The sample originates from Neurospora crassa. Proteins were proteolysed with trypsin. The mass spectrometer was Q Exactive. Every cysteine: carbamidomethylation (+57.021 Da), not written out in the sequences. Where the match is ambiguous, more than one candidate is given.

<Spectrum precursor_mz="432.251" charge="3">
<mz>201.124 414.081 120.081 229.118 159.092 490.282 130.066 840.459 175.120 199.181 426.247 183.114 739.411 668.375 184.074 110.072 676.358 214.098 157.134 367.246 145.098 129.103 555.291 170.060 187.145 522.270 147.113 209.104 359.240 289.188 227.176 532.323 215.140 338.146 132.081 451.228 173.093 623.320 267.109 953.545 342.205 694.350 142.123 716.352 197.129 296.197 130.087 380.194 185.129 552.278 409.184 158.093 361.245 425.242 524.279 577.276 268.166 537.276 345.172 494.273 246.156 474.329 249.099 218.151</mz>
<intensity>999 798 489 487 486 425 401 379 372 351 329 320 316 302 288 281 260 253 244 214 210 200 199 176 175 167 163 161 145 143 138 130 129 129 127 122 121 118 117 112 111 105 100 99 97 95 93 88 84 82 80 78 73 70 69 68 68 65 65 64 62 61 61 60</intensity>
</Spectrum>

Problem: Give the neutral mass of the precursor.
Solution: 1293.731 Da, the result of (m/z minus 1.00728) times 3.

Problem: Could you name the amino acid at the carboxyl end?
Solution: K = lysine.

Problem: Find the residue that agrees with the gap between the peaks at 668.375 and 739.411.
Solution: Between the peaks lies a gap of 71.036, matching alanine (A), for which the residue mass is 71.037.

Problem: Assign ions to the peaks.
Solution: y1 +K at 147.113, y2 +A at 218.151, y3 +A at 289.188, y3^2 at 145.098, y4 +H at 426.247, y5 +E at 555.291, y6 +I at 668.375, y7 +A at 739.411, y8 +T at 840.459, y9 +L at 953.545, b2 +LD at 229.118, b3 +I at 342.205, y1-18 at 129.103, y1-17 at 130.087, y5-18 at 537.276, a2 at 201.124, int. EHA at 338.146, int. IEH at 380.194, int. EHAA at 409.184, int. AIEH at 451.228, imm H at 110.072

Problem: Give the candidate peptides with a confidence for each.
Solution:
- LDILTAIEHAAK, confident, 99%

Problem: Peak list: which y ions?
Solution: y1, y2, y3, y4, y5, y6, y7, y8 and y9.

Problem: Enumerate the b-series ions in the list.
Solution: b2 and b3.

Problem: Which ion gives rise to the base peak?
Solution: mz=201.124; ion=a2; description=the first 2 residues (LD), charge 1+, minus CO